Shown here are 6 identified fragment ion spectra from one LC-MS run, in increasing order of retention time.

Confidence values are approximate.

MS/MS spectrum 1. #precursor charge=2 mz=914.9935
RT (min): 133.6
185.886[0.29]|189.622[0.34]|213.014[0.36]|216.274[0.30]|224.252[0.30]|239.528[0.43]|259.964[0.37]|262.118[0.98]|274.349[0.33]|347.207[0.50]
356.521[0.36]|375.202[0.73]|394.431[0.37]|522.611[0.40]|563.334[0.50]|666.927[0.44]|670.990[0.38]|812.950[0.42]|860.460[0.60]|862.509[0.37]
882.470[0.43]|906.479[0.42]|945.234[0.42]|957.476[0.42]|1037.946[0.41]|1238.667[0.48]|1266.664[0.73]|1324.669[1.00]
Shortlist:
* FGGLIGPGRNPAEFIQR (0.90)
Calculated monoisotopic mass: 1827.9744 Da | Order not fixed by the main ion series: F1-G2, I5-N10, P11-E13, F14-R17
Ion assignments: 262.118 is b3 | 347.207 is a4 | 375.202 is b4 | 563.334 is y4 | 812.950 is y15(2+) | 860.460 is y7 | 906.479 is precursor-17(2+) | 957.476 is y8-17 | 1238.667 is a13 | 1266.664 is b13 | 1324.669 is y12-17

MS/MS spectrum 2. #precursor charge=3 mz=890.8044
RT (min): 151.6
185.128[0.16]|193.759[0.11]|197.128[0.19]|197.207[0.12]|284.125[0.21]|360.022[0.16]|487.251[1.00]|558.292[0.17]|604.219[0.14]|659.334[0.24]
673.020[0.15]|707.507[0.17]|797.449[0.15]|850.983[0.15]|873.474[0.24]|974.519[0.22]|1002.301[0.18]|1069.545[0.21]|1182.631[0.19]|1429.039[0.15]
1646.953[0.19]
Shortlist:
* LAEAELKNAELQLSWTTITAPADGK (0.90)
Calculated monoisotopic mass: 2669.3912 Da | Order not fixed by the main ion series: L1-A2, E3-E10, Q12-W15, T17-I18, P21-K25
Ion assignments: 185.128 is b2 | 284.125 is internal PAD | 487.251 is y5 | 558.292 is y6 | 659.334 is y7 | 873.474 is y9 | 974.519 is y10 | 1069.545 is b10 | 1182.631 is b11

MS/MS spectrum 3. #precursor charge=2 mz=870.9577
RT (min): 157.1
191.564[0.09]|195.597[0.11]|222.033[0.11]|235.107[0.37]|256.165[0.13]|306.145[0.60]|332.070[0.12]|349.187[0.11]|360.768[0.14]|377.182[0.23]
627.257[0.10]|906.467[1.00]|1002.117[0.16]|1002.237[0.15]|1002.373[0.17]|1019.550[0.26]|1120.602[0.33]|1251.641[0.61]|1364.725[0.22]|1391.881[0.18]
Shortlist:
* YAAAIMTLPEYAASLR (0.90)
Calculated monoisotopic mass: 1739.8916 Da | Order not fixed by the main ion series: Y1-A2, P9-R16
Ion assignments: 235.107 is b2 | 256.165 is internal AAI | 306.145 is b3 | 349.187 is a4 | 377.182 is b4 | 906.467 is y8 | 1019.550 is y9 | 1120.602 is y10 | 1251.641 is y11 | 1364.725 is y12

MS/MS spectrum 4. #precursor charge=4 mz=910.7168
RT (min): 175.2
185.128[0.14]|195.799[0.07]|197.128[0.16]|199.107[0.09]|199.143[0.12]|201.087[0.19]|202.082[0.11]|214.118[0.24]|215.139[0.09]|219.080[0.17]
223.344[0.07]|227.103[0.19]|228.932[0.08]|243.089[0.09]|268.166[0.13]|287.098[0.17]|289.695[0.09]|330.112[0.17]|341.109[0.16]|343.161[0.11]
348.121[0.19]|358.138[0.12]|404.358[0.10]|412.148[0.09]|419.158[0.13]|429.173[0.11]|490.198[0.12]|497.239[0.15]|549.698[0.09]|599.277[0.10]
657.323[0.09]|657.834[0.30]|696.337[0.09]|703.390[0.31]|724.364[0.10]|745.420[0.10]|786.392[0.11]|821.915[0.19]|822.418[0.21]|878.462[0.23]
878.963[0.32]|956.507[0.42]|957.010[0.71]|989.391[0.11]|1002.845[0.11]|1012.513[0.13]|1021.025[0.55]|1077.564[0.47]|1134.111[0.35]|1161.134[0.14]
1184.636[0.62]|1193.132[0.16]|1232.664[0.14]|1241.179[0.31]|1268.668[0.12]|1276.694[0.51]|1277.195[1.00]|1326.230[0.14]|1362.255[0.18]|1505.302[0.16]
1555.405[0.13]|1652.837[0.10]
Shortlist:
* AAAEM(ox)AAGNDAVAITLLEGVLAKEPENRDAAAMLAR (0.90)
Calculated monoisotopic mass: 3638.8396 Da | Order not fixed by the main ion series: A6-A11, G19-V20, K23-E24, P25-D29, A30-R36
Ion assignments: 185.128 is internal AI | 197.128 is internal IT-18 | 199.107 is internal EP-28 | 201.087 is internal AE | 214.118 is b3 | 215.139 is internal IT | 219.080 is internal M(ox)A | 227.103 is internal EP | 287.098 is internal GND | 330.112 is internal AEM(ox)-18 | 343.161 is b4 | 348.121 is internal AEM(ox) | 358.138 is internal AGND | 419.158 is internal AAEM(ox) | 490.198 is b5 | 497.239 is b6-64 | 657.834 is y12(2+) | 703.390 is y7 | 786.392 is y14(2+) | 821.915 is y15(2+) | 822.418 is y15(2+) iso1 | 878.462 is y16(2+) | 878.963 is y16(2+) iso1 | 956.507 is y18(2+) | 957.010 is y18(2+) iso1 | 989.391 is b11 | 1012.513 is y19-17(2+) | 1021.025 is y19(2+) | 1077.564 is y20(2+) | 1134.111 is y21(2+) | 1184.636 is y22(2+) | 1232.664 is y23-17(2+) | 1241.179 is y23(2+) | 1276.694 is y24(2+) | 1277.195 is y24(2+) iso1 | 1326.230 is y25(2+)

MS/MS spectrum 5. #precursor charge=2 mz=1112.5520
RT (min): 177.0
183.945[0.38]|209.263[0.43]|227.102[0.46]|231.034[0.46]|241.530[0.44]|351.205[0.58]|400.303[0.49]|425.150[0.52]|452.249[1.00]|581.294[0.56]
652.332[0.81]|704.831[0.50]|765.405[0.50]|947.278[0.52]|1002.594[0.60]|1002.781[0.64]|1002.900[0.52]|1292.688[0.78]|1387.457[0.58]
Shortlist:
* MSNGTNIDVAGAINTLAETFGK (0.90)
Calculated monoisotopic mass: 2223.0841 Da | Order not fixed by the main ion series: M1-V9, A10-T15, F20-K22
Ion assignments: 351.205 is y3 | 452.249 is y4 | 581.294 is y5 | 652.332 is y6 | 765.405 is y7 | 1292.688 is y13

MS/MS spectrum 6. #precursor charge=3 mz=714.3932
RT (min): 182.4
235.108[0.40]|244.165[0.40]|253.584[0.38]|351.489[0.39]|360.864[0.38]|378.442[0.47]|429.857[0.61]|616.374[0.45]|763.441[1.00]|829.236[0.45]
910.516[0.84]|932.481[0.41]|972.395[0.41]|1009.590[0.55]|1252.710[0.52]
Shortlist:
* LGTELDFIDKVFFVVDRK (0.90)
Calculated monoisotopic mass: 2140.1568 Da | Order not fixed by the main ion series: L1-I8, D9-K10, V14-K18
Ion assignments: 244.165 is a3 | 616.374 is y5 | 763.441 is y6 | 910.516 is y7 | 1009.590 is y8 | 1252.710 is y10

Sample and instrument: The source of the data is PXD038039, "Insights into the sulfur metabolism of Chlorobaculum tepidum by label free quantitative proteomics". The sample material stems from Chlorobaculum tepidum TLS. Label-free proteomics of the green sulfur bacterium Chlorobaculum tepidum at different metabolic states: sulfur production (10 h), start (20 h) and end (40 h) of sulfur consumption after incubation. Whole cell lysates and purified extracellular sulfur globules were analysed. Experimental condition: material: whole cell lysate; time: 40 hours post incubation. Proteins were proteolysed with trypsin. How were the ions fragmented? By HCD.